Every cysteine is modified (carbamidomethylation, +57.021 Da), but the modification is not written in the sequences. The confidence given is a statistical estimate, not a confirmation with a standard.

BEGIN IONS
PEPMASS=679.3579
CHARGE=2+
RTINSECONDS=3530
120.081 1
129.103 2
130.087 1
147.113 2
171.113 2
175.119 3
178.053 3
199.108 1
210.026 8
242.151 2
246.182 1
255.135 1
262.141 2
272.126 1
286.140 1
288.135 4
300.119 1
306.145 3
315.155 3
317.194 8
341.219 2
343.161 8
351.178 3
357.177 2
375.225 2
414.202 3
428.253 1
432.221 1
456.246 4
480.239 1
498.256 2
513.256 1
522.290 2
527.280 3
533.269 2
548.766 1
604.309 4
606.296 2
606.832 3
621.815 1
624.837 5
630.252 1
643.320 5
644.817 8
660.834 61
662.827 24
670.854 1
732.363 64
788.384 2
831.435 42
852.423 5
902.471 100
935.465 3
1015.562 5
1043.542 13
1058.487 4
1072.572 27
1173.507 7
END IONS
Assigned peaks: 175.119 = y1 +R; 317.194 = y3 +AA; 432.221 = y4 +D; 533.269 = y5 +T; 604.309 = y6 +A; 732.363 = y8 +AG; 831.435 = y9 +V; 902.471 = y10 +A; 1015.562 = y11 +I; 1072.572 = y12 +G; 286.140 = b3 +ADV; 343.161 = b4 +G; 456.246 = b5 +I; 527.280 = b6 +A; 643.320 = y7-H2O; 428.253 = a5; 171.113 = internal GI; 242.151 = internal GIA; 272.126 = internal DVG; 341.219 = internal VGIA
Possible sequences:
1. ADVGIAVAGATDAAR	confident
Monoisotopic mass: 1356.6997 Da
Explained intensity: 60%
Bond coverage: 10 of 14
Protein: Plasma membrane ATPase (PMA2, Q93Z22)
Protein positions: 618-632
Organism: Chlamydomonas reinhardtii
Measured neutral mass: 1356.701 Da
Residues whose order the peaks leave open: A1-V3, A8-G9

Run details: Taxonomy: Chlamydomonas reinhardtii. Recorded for this sample: material: isolated lipid droplets; treatment: nitrogen starvation; genotype: abhd1-1 knockout. Protease: trypsin. Instrument = Q Exactive HF.